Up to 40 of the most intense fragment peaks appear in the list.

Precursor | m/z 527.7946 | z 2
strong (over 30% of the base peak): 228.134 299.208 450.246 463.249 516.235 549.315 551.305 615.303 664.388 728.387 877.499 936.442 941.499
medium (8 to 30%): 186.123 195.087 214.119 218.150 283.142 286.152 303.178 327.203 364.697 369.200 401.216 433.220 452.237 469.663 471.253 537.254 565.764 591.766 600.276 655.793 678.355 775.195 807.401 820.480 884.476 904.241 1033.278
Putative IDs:
#1 IGGVLVM(+15.99)GHR [0.99]
PTMs: oxidation on M7; Elemental formula: C45H79N15O12S; Theoretical neutral mass: 1053.5753 Da; Matched intensity: 50%; Bond coverage: 7 of 9; Observed mass: 1053.575 Da; Residues whose order the peaks leave open: G8-R10
Ion assignments: 214.119 is internal GGV; 228.134 is b3; 299.208 is a4; 327.203 is b4; 364.697 is y6^2+; 369.200 is y3; 452.237 is y4-CH4SO; 471.253 is y9^2+; 516.235 is y4; 551.305 is y5-CH4SO; 615.303 is y5; 664.388 is y6-CH4SO; 728.387 is y6; 820.480 is y8-CH4SO; 877.499 is y9-CH4SO; 884.476 is y8; 941.499 is y9

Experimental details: Derived from Chlorobaculum tepidum TLS. Sample conditions: material: whole cell lysate; time: 40 hours post incubation. Digest: trypsin. For these spectra the fragmentation method was HCD.